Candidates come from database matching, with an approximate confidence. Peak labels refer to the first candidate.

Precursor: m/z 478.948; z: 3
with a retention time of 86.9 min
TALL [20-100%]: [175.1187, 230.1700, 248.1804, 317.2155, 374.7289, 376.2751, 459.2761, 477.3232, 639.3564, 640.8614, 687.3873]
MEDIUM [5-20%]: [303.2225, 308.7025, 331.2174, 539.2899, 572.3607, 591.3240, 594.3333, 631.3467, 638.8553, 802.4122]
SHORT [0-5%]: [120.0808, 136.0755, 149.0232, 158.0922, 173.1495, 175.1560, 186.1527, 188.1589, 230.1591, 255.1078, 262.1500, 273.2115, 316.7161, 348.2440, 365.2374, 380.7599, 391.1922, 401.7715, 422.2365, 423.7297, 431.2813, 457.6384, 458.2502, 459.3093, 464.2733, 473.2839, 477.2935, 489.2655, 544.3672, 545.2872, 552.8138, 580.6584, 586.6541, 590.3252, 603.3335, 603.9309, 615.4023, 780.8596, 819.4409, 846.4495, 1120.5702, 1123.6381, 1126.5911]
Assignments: {"y1 +K[TMT6plex]": 376.2751, "y2 +T": 477.3232, "y3++ +R": 317.2155, "y4++ +D": 374.7289, "y7++ +QLD": 552.8138, "b1 +[TMT6plex]-T": 331.2174, "b2 +Q": 459.2761, "b3 +L": 572.3607, "b4 +D": 687.3873, "b5 +D": 802.4122, "y2-H2O": 459.3093, "y2-H2O++": 230.1591, "y3-NH3++": 308.7025, "y5-NH3": 846.4495, "y5-NH3++": 423.7297, "a1": 303.2225, "a2": 431.2813, "a3": 544.3672, "tag ion": 230.1700}
Match: [TMT6plex]-TQLDDRTK[TMT6plex] (0.99)
Modified residues: a TMT 6/10/11-plex tag on the N-terminus and a TMT 6/10/11-plex tag on K8 | Calculated monoisotopic mass: 1433.8244 Da | Matched intensity: 63% | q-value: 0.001 | Protein: Cohesin subunit SA-2 (STAG2, Q8N3U4) | Residues: 555-562 | Precursor neutral mass: 1433.822 Da

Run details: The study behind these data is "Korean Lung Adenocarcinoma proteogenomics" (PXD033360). Organism: Homo sapiens. Recorded for this sample: material: lung tissue; clinical group: never-smoker lung adenocarcinoma without EGFR or ALK alteration; extract: tryptic peptides, high-pH reversed-phase fraction, global proteome; fraction: 12. The peptides come from proteins digested with trypsin. Instrument: Q Exactive, HCD.